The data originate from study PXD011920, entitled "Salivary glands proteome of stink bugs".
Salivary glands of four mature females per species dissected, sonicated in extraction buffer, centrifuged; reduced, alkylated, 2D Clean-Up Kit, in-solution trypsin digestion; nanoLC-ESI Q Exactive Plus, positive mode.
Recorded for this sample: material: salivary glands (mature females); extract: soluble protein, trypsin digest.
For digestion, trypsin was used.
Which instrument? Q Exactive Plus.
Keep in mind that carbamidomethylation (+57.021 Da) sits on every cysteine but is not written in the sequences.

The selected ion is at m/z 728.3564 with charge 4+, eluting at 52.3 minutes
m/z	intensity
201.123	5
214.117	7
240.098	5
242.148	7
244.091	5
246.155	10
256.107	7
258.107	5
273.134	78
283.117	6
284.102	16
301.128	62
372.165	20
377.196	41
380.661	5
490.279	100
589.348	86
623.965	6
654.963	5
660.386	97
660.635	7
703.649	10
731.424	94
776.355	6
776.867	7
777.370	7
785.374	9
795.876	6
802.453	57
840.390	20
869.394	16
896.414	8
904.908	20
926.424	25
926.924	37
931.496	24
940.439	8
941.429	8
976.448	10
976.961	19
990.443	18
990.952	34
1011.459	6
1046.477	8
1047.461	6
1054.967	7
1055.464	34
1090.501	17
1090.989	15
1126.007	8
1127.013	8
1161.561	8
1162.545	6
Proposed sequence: NWADATTNLHHISAGFDQEAAAVLMAR
Confidence in the match: 90%
Competing matches: none close
PTMs: none; Molecular formula: C126H192N38O40S; Monoisotopic mass: 2909.3879 Da; Precursor error: +3.0 ppm; Explained intensity: 77%; Bonds covered: 11 of 26; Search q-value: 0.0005; Precursor neutral mass: 2909.396 Da; Stretches of unproven order: N1-W2, D4-D17, A26-R27
Assigned peaks: 490.279 y4, 660.386 y6, 731.424 y7, 589.348 y5, 273.134 a2, 301.128 b2, 802.453 y8, 377.196 y3, 926.924 b17²⁺ 13C, 990.952 b18²⁺ 13C, 926.424 b17²⁺, 931.496 y9, 372.165 b3, 990.443 b18²⁺, 1090.501 b20²⁺, 284.102 b2-NH3, 246.155 y2, 703.649 b19³⁺, 1126.007 b21²⁺, 1054.967 b19²⁺, 214.117 internal AAA, 660.635 b18³⁺, 242.148 internal AAV, 283.117 b2-H2O, 201.123 internal IS, 244.091 internal DQ, 240.098 internal QE-H2O, 258.107 internal QE